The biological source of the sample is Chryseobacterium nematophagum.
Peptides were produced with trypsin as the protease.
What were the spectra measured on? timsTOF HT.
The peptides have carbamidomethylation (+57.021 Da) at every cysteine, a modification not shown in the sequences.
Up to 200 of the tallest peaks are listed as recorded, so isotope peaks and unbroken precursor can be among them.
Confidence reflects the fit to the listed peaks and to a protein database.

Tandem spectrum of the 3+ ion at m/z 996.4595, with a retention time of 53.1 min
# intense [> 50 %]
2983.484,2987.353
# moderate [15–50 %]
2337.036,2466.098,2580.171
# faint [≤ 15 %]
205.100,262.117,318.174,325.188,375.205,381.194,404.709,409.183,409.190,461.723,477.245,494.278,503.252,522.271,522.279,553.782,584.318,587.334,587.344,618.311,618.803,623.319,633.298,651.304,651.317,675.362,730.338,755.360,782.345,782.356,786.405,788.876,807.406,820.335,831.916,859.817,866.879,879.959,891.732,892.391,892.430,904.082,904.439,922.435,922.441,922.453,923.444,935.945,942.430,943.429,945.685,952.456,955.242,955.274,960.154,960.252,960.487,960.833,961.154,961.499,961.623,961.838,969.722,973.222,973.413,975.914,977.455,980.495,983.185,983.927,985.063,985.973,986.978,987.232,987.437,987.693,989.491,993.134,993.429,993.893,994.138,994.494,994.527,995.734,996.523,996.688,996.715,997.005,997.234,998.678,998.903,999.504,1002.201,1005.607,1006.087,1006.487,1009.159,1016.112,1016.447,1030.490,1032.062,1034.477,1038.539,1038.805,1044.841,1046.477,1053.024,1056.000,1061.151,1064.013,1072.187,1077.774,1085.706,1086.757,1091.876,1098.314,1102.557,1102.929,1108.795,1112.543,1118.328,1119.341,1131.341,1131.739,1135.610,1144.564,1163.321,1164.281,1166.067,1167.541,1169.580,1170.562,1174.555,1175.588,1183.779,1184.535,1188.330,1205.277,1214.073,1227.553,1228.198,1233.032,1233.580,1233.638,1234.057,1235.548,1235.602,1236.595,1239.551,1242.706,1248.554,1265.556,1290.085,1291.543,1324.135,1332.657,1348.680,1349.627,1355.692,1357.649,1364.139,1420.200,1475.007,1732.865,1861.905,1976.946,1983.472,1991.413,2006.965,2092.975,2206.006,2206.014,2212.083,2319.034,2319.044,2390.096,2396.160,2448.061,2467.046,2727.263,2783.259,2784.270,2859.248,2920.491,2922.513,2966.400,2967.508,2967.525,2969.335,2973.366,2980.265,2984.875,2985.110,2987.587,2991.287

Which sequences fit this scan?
{"GFGFIEMNDDEGQQAIEALN[Deamidated]GREFNGK": "98%"}

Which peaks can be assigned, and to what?
b(2)	205.100
b(3)	262.117
y(3)	318.174
a(4)	381.194
b(4)	409.190
y(8)^2	461.723
a(5)	494.278
b(5)	522.271
y(10)^2	553.782
y(11)^2	618.311
a(6)	623.319
b(6)-H2O	633.298
b(6)	651.317
b(7)	782.356
y(7)	807.406
y(8)-H2O	904.439
y(8)	922.435
y(17)-H2O^2	922.453
b(9)-H2O	993.429
y(19)^2	1046.477
y(11)	1235.602
y(23)^2	1290.085
y(12)	1348.680
y(16)	1732.865
y(17)	1861.905
y(18)	1976.946
y(20)	2206.006
y(21)-H2O	2319.034
y(21)	2337.036
y(22)-H2O	2448.061
y(22)	2466.098
y(25)	2783.259
y(25) M+1	2784.270
precursor	2987.353

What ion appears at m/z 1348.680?
The peak at m/z 1348.680 belongs to y(12), i.e. the last 12 residues (IEALNGREFNGK), charge 1+.